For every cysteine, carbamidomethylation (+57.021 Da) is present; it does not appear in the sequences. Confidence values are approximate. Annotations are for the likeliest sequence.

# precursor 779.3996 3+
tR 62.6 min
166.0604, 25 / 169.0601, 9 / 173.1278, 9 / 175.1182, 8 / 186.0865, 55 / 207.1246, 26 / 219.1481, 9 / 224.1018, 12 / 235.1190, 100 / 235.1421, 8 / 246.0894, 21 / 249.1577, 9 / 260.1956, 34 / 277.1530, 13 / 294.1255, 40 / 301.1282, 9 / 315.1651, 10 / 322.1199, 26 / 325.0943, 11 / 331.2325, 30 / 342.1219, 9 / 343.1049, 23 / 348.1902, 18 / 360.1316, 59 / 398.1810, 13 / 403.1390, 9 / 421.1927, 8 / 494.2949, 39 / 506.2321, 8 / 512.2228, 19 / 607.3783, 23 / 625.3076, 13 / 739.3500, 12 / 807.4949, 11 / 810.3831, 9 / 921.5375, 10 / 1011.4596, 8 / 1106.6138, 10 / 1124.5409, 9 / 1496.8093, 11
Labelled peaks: no ion series assigned
First choice: unidentified

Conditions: The protease used was trypsin. The fragmentation method was HCD.